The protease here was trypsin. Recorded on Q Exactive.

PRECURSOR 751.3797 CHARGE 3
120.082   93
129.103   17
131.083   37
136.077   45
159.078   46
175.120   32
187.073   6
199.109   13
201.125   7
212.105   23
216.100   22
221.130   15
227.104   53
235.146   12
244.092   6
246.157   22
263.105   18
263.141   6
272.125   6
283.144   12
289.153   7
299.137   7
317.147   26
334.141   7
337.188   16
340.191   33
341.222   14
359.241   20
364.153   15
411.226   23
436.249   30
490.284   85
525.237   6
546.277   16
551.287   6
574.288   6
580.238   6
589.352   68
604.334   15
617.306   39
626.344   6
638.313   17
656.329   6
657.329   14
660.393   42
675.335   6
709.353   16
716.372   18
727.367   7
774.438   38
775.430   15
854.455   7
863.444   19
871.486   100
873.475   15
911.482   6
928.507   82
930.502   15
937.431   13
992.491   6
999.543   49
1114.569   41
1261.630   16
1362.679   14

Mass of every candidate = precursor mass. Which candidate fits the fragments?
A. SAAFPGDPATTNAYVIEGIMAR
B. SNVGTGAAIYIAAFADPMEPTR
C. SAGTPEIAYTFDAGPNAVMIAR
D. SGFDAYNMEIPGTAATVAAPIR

Chosen: C (SAGTPEIAYTFDAGPNAVMIAR).

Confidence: 0.99
Fragment matches: 871.486 -> y8; 120.082 -> imm(F); 490.284 -> y4; 928.507 -> y9; 589.352 -> y5; 227.104 -> internal PE; 999.543 -> y10; 159.078 -> b2; 136.077 -> imm(Y); 660.393 -> y6; 1114.569 -> y11; 774.438 -> y7; 131.083 -> a2; 340.191 -> internal PEI; 175.120 -> y1; 436.249 -> y8^2; 317.147 -> b4; 411.226 -> internal PEIA; 212.105 -> internal PN; 216.100 -> b3; 246.157 -> y2; 359.241 -> y3; 263.105 -> internal FD; 638.313 -> b7-H2O; 1261.630 -> y12; 709.353 -> b8-H2O; 364.153 -> internal TFD; 1362.679 -> y13; 199.109 -> internal TP; 283.144 -> internal PNA; 289.153 -> a4; 854.455 -> y8-NH3; 299.137 -> b4-H2O; 727.367 -> b8; 334.141 -> internal FDA; 656.329 -> b7; 187.073 -> internal DA; 574.288 -> internal PEIAY; 244.092 -> internal DAG; 675.335 -> internal PEIAYT; 525.237 -> b6-H2O; 911.482 -> y9-NH3